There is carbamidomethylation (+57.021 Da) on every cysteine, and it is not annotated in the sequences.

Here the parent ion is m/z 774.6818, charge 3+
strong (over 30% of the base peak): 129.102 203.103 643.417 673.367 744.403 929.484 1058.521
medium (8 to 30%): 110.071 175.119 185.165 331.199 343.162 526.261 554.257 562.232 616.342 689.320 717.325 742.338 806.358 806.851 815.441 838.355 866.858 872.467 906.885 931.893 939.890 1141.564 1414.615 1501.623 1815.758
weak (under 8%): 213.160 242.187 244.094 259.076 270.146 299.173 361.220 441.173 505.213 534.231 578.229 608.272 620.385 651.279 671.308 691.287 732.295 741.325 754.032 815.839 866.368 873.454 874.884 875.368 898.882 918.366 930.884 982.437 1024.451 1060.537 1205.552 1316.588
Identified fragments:
ion	m/z
y2	203.103
imm(H)	110.071
b6	717.325
b17²⁺	939.890
b14	1501.623
b5	554.257
a5	526.261
b13	1414.615
y3	331.199
b16-NH3²⁺	866.858
b15-H2O²⁺	815.839
b17-H2O²⁺	930.884
b16-H2O²⁺	866.368
b16²⁺	875.368
internal SSEH	441.173
b3-H2O	270.146
Suggested sequence: LSSEHYSSQSHGNSM(+15.99)TELKPS (fairly confident, 90%)
Error: +0.2 ppm
Explained intensity: 27%
From protein: AF4/FMR2 family member 4 (AFF4, Q9UHB7)
Protein positions: 270-290
Species: Homo sapiens

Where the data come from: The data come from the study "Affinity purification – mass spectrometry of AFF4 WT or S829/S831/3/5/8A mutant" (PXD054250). The origin of the sample is Homo sapiens. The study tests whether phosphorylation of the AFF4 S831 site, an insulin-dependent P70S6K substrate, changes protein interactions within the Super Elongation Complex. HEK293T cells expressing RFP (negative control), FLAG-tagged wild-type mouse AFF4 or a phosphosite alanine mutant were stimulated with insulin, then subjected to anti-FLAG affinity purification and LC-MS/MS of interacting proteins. Proteins were subjected to digestion with trypsin. Measured on Orbitrap Fusion Lumos. Where isotope peaks gave a fragment's charge, it was converted to its singly charged m/z.